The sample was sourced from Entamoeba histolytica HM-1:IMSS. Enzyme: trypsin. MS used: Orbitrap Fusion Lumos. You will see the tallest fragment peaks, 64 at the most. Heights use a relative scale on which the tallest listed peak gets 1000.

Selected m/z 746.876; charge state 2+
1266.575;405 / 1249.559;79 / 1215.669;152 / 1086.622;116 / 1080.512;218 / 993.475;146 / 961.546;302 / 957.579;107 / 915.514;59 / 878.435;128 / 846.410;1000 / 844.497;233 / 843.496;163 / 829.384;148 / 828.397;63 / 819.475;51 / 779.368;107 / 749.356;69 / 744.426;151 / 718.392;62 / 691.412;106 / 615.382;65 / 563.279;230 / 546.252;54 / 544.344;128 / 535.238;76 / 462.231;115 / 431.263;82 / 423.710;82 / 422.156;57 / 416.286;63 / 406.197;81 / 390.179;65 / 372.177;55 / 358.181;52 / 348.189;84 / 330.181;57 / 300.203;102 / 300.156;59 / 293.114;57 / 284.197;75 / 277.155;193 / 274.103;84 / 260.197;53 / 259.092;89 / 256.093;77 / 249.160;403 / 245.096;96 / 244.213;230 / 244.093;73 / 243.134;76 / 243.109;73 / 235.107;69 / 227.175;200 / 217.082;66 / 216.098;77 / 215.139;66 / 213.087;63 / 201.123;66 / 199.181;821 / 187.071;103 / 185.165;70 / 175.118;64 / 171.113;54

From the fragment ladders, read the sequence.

The precursor, m/z 746.876 with charge state 2+, has neutral mass 1491.737 Da.

In the y series, reading runs from the C-terminus and begins at water plus a proton (19.018):
y(n) 348.189: +329.171 = a stretch that the mass alone does not identify
y(n) 462.231: +114.042 = N
y(n) 563.279: +101.048 = T
y(n) 749.356: +186.077 = W
y(n) 846.410: +97.054 = P
y(n) 993.475: +147.065 = F
y(n) 1080.512: +87.037 = S
y(n) 1266.575: +186.063 = a gap that may be W, or A + D, or E + G (this step gives no order)
Gap from the last y ion to MH+: 226.17 = perhaps L/I + L/I

Reading from the N-terminal end, the b series starts at a proton (1.007):
b2 227.175: +226.168 = perhaps L/I + L/I
b3 284.197: +57.022 = G

Across the two ladders, b 284.197 to the complement of y 1080.512: 129.04 = E

Putting the steps together: [226.168]GESFPWTN[329.171]. This is not a full sequence.

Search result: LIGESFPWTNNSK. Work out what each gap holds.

LI accounts for the 226.168 gap (calc. 226.168).
NSK accounts for the 329.171 gap (calc. 329.170).
Calculated mass 1491.736 Da; observed 1491.737 Da.

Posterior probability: 99%
Matched peaks:
  171.113 int. IG
  187.071 int. GE
  199.181 a2
  216.098 int. TN
  217.082 int. ES
  227.175 b2
  235.107 int. SF
  256.093 int. GES-H2O
  274.103 int. GES
  284.197 b3
  300.156 int. IGE
  330.181 y3-H2O
  348.189 y3
  423.710 y7++
  462.231 y4
  546.252 y5-NH3
  563.279 y5
  749.356 y6
  828.397 y7-H2O
  829.384 y7-NH3
  846.410 y7
  993.475 y8
  1080.512 y9
  1249.559 y11-NH3
  1266.575 y11
Another precursor seems to contribute: LYEEIVEAQGVLK, 2+, precursor 745.91. Ions: y2 260.197, b2 277.155, b3 406.197, y4 416.286, b4 535.238, y5 544.344, y6 615.382, y7 744.426, y8 843.496